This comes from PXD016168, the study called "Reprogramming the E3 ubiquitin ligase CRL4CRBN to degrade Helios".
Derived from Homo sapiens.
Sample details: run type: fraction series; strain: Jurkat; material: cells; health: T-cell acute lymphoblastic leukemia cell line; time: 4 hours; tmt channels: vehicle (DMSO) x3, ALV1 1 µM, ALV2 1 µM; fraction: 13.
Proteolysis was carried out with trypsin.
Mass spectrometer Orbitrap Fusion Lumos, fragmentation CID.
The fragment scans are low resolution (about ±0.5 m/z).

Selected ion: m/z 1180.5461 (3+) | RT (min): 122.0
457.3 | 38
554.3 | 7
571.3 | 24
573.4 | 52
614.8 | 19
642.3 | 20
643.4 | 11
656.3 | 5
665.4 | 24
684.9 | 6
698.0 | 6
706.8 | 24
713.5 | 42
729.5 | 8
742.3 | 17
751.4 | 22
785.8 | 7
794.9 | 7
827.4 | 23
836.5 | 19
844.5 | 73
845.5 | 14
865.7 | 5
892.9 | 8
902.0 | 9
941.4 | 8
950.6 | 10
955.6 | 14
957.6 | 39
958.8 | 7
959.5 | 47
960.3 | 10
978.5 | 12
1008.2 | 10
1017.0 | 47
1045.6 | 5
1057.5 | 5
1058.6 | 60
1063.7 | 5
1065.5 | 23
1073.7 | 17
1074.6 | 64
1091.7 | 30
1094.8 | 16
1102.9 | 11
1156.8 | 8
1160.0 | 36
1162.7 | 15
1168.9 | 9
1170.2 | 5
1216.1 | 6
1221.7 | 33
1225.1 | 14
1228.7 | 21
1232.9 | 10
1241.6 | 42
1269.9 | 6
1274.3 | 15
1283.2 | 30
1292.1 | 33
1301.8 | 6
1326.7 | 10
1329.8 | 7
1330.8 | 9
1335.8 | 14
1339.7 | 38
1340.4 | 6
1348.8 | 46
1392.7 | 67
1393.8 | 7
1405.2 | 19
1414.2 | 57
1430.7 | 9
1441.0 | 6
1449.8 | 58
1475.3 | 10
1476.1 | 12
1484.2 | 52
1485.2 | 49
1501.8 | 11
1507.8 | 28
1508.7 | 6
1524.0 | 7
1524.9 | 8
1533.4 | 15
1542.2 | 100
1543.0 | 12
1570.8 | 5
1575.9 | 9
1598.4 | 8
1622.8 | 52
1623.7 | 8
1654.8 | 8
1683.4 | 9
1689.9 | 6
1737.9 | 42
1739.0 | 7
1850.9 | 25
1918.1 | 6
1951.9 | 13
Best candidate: (+229.16)-DLDGTC(+57.02)SLHTTASTLDDDGNYTIMAANPQGR (99%)
Modifications: a TMT 6/10/11-plex tag on the N-terminus and carbamidomethylation on C6
Molecular formula: C142[13C]4H232N41[15N]O56S2
Monoisotopic mass: 3538.6143 Da
Precursor mass error: +0.6 ppm
Matched intensity: 82%
Cleavages seen: 25 of 30
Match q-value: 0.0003
From protein: Palladin (PALLD, Q8WX93)
Observed mass: 3538.616 Da
Fragment annotation: 1542.2 = b(27) 2+ or y(29) 2+; 844.5 = y(8); 1392.7 = y(13); 1074.6 = b(18) 2+; 1058.6 = y(10); 1449.8 = b(25) 2+; 1414.2 = b(24) 2+; 1622.8 = y(15); 1484.2 = y(28) 2+; 573.4 = b(3); 959.5 = b(16) 2+; 1017.0 = b(17) 2+; 1348.8 = b(23) 2+; 713.5 = y(7); 1241.6 = b(21) 2+; 1737.9 = y(16); 957.6 = y(9); 457.3 = y(4); 1339.7 = b(23)-H2O 2+; 1160.0 = b(20) 2+; 1292.1 = b(22) 2+; 1221.7 = y(11); 1283.2 = b(22)-H2O 2+; 1091.7 = b(8); 1507.8 = y(14); 1850.9 = y(17); 665.4 = b(10) 2+; 571.3 = y(5); 827.4 = y(8)-NH3; 1065.5 = b(18)-H2O 2+; 751.4 = b(12) 2+; 1228.7 = b(9); 642.3 = y(6); 1405.2 = y(26) 2+ or b(24)-H2O 2+; 614.8 = b(9) 2+; 1073.7 = b(8)-H2O; 1533.4 = b(27)-H2O 2+ or y(29)-NH3 2+; 1225.1 = y(23) 2+; 1335.8 = y(12); 1951.9 = y(18); 978.5 = b(7); 1501.8 = b(12); 1102.9 = b(19) 2+; 1475.3 = y(28)-H2O 2+; 950.6 = b(16)-H2O 2+ or a(7); 1008.2 = b(17)-H2O 2+; 1683.4 = b(30) 2+; 1430.7 = b(11); 902.0 = b(15) 2+; 892.9 = b(15)-H2O 2+; 1654.8 = b(29) 2+; 1598.4 = y(30) 2+; 1623.7 = y(15) isotope; 1156.8 = y(22) 2+; 794.9 = b(13) 2+; 1329.8 = b(10); 1393.8 = y(13) isotope; 1739.0 = y(16) isotope; 554.3 = y(5)-NH3; 1689.9 = b(14); 1508.7 = y(14) isotope; 1301.8 = a(10); 1216.1 = y(23)-H2O 2+; 1918.1 = b(16); 1570.8 = b(13)-H2O